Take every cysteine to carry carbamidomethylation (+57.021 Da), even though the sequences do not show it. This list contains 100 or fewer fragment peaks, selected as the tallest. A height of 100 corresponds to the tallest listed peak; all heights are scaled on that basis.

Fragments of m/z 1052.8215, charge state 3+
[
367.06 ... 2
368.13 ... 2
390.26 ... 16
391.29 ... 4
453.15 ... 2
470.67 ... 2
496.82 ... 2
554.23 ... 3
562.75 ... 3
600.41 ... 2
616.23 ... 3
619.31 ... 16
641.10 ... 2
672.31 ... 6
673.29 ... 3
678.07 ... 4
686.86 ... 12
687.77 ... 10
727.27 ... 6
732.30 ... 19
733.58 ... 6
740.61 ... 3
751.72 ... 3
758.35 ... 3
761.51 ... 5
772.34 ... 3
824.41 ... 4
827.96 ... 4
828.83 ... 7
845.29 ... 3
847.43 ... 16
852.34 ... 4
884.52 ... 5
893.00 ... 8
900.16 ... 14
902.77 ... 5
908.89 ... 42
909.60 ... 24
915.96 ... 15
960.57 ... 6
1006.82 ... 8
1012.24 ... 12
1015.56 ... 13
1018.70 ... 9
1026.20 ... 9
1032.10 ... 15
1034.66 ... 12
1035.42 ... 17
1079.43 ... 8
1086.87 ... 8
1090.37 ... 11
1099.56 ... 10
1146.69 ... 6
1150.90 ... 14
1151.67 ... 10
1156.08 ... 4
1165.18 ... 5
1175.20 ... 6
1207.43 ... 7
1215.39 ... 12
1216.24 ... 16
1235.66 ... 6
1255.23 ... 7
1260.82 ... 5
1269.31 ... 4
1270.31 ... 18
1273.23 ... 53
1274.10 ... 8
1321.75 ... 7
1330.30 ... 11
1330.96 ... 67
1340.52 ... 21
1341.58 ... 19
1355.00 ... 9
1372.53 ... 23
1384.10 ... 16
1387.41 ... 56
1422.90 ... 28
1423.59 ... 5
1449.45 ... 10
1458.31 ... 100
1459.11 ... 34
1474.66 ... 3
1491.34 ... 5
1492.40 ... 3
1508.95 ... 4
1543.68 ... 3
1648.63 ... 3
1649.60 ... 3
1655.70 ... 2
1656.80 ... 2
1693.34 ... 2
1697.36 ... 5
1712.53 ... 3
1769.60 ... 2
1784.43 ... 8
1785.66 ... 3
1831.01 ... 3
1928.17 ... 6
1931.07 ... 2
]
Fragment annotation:
390.26,y4
619.31,y7
732.30,y8
847.43,y9
960.57,y10
1372.53,y15
686.86,y15^2
1648.63,y17
908.89,y19^2
1015.56,y21^2
1079.43,y23^2
1150.90,y24^2
1215.39,y25^2
1273.23,y26^2
1330.96,y27^2
1387.41,y28^2
1422.90,y29^2
1458.31,y30^2
727.27,b7
1340.52,b13
1655.70,b16
893.00,b17^2
1384.10,b28^2
900.16,y19-H2O^2
1035.42,y22-NH3^2 or y22-H2O^2
1090.37,b22-H2O^2 or b22-NH3^2
391.29,y4 isotope
1341.58,b13 isotope
1649.60,y17 isotope
1656.80,b16 isotope
Matches:
  LQAALDDEE[Methyl]AGGRPAM[Oxidation]EPGNGSLDLGGDSAGR (60%)
  LQAALDDE[Methyl]EAGGRPAM[Oxidation]EPGNGSLDLGGDSAGR (25%)
The fragments leave the site open.
Species: Homo sapiens; Observed mass: 3155.443 Da

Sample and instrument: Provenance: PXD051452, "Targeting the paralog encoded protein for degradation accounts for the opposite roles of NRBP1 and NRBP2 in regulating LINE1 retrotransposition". Sample: Homo sapiens. The study asks how the paralogous pseudokinases NRBP1 and NRBP2 regulate LINE1 retrotransposition. Endogenous NRBP1/2 was immunoprecipitated from MCF-7 cells with an antibody recognising both proteins and compared with a normal rabbit IgG control, in three replicates, to define the interactome. Sample conditions: strain: MCF-7; material: cells; extract: immunoprecipitate, in-gel trypsin digest. Peptides were generated by digestion with trypsin. Fragment masses are of low resolution, good to about 0.5 m/z.